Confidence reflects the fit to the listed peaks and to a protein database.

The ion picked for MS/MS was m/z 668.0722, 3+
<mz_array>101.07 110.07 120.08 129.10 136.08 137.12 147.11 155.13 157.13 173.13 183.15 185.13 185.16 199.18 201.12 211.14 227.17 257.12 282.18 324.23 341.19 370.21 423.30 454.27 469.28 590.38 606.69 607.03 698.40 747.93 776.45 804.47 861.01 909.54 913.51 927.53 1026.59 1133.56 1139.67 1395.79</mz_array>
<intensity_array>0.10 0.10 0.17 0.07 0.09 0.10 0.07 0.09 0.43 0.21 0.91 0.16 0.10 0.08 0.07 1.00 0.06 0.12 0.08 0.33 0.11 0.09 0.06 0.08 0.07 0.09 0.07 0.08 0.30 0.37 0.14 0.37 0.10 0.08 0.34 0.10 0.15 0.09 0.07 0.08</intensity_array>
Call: ALPLIVGAQLIHADK(+8)LGEK(+8)
Confidence: 99%
Calculated monoisotopic mass: 2001.1957 Da | Error: -0.5 ppm | Bond coverage: 13 of 18 | Protein: Heterochromatin protein 1-binding protein 3 (HP1BP3, Q5SSJ5) | Position in protein: 15-33 | Protein's organism: Homo sapiens | Measured neutral mass: 2001.195 Da
Matched peaks: {"Imm-Q": 101.07, "Imm-H": 110.07, "y1-H2O": 137.12, "y1": 155.13, "a2": 157.13, "int. LP-CO": 183.15, "b2": 185.13, "int. LI-CO": 199.18, "int. LP": 211.14, "int. LI": 227.17, "int. GAQ": 257.12, "b3": 282.18, "int. LPL": 324.23, "y3": 341.19, "int. GAQL": 370.21, "int. PLIV": 423.30, "y4": 454.27, "y5": 590.38, "y17+++": 606.69, "y17+++ iso1": 607.03, "y13++": 698.40, "y14++": 747.93, "y7": 776.45, "y15++": 804.47, "y16++": 861.01, "y17++": 909.54, "y8": 913.51, "y9": 1026.59, "y10": 1139.67, "y13": 1395.79}

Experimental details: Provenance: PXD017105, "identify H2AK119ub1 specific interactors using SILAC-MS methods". This one is from Homo sapiens. The sample: strain: HEK293T; material: nuclear extract pull-down; extract: mononucleosome pull-down, in-gel digest; bait: H2AK119ub1 mononucleosome and unmodified H2A mononucleosome mixed. Enzyme used for proteolysis: trypsin. MS instrument: Q Exactive | fragmentation: HCD.